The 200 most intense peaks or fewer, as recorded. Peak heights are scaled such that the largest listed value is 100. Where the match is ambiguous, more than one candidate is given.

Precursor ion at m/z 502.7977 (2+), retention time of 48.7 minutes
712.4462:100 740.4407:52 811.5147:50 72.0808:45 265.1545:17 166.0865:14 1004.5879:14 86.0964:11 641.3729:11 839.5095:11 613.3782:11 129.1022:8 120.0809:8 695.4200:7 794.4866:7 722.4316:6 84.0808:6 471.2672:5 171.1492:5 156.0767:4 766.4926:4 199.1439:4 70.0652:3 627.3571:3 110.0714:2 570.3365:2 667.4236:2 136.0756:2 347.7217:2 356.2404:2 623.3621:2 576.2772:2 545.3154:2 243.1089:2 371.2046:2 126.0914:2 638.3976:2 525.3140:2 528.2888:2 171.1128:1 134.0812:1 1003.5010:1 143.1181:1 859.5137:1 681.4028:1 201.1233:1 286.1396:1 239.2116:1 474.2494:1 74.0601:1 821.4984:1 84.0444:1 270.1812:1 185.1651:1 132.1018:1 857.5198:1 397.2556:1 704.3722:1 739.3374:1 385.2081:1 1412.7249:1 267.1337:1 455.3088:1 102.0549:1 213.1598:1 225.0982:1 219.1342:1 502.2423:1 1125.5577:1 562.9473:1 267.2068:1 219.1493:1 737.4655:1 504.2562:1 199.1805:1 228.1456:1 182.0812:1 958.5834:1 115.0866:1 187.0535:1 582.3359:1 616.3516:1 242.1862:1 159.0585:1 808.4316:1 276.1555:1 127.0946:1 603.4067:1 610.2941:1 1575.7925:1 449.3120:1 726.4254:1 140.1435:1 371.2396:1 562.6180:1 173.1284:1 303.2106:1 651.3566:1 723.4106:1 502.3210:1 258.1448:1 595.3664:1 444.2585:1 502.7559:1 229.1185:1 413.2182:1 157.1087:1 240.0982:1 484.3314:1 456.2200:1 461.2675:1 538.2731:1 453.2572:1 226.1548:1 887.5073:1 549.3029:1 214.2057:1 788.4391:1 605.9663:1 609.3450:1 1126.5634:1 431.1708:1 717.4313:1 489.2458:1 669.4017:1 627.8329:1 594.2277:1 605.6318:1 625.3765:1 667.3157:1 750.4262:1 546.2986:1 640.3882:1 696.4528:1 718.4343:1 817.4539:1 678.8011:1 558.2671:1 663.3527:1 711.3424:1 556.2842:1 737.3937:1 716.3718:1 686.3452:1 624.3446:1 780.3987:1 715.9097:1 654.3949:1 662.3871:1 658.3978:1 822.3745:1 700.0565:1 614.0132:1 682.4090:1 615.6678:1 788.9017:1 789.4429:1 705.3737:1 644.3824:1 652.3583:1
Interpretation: RAKDGLVVF
Confidence in the match: 99%
Calculated monoisotopic mass: 1003.5815 Da | Share of listed intensity explained: 79% | Source protein: Secernin-1 (SCRN1, Q12765) | Protein positions: 16-24 | Taxon: Homo sapiens | Measured neutral mass: 1003.581 Da | Order not shown by the fragments: R1-A2
Peak assignments:
72.0808,imm(V)
84.0808,imm(K-NH3)
86.0964,imm(L/I)
120.0809,imm(F)
143.1181,GL-CO internal
166.0865,y(1)
171.1128,GL internal
171.1492,VV-CO internal
185.1651,LV-CO internal
199.1439,VV internal
213.1598,LV internal
228.1456,b(2)
265.1545,y(2)
270.1812,GLV internal
286.1396,DGL internal
356.2404,b(3)
385.2081,DGLV internal
453.2572,b(4)-H2O
471.2672,b(4)
528.2888,b(5)
613.3782,a(6)
623.3621,b(6)-H2O
624.3446,b(6)-NH3
641.3729,b(6)
712.4462,a(7)
722.4316,b(7)-H2O
723.4106,b(7)-NH3
740.4407,b(7)
811.5147,a(8)
821.4984,b(8)-H2O
839.5095,b(8)
1004.5879,p

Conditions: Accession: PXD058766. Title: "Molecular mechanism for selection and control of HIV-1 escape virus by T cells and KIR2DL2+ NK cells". The study's record names Homo sapiens and Human immunodeficiency virus 1. Sample conditions: strain: CD4.221-C*12:02; material: B lymphoblastoid cells; treatment: HIV-1 NL4-3 PolV472A infection; genotype: virus Pol V472A mutant; time: 3 days post infection; extract: HLA class I peptides (W6/32 immunoprecipitation); fraction: even fraction pool. Peptides analyzed as is, no protease digest. Data acquired on Q Exactive HF.